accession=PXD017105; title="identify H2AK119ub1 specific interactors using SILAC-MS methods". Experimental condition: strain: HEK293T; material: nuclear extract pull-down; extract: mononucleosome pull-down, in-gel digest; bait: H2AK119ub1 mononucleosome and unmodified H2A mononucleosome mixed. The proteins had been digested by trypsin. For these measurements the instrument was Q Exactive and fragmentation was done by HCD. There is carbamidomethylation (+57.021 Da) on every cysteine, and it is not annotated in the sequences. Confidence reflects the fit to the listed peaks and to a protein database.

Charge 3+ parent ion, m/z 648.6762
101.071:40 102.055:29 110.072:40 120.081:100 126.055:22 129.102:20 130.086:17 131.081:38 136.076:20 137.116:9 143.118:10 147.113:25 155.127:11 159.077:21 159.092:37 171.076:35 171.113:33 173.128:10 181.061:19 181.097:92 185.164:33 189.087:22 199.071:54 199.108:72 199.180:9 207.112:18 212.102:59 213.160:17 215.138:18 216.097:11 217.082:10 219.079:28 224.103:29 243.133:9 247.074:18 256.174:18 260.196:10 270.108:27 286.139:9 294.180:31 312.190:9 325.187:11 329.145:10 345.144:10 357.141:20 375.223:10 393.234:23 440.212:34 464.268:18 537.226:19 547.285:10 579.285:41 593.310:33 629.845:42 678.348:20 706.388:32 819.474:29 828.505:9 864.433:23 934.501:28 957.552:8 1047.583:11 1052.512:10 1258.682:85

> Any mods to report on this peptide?
Yes, this peptide has a heavy SILAC label on K18.

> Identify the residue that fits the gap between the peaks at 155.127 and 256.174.
The difference is 101.047, which corresponds to threonine (T), residue mass 101.048.

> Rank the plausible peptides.
ESASPTIPNLDLLEAHTK(+8.01) (99%)

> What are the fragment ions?
155.127 y1, 256.174 y2, 393.234 y3, 464.268 y4, 593.310 y5, 706.388 y6, 819.474 y7, 934.501 y8, 1047.583 y9, 1258.682 y11, 629.845 y11^2+, 217.082 b2, 137.116 y1-H2O, 375.223 y3-H2O, 199.071 b2-H2O, 270.108 b3-H2O, 357.141 b4-H2O, 102.055 a1, 189.087 a2, 286.139 SPT internal, 294.180 PTI-H2O internal, 312.190 PTI internal, 325.187 IPN internal, 440.212 PNLD internal, 110.072 imm. H

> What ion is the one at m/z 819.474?
The annotation at m/z 819.474 is y7, which stands for the last 7 residues (LLEAHTK), charge 1+.

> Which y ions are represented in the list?
y1, y2, y3, y4, y5, y6, y7, y8, y9 and y11.

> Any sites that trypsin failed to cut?
No, none.

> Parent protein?
Lysine-specific demethylase PHF2 (PHF2, O75151), residues 536 to 553.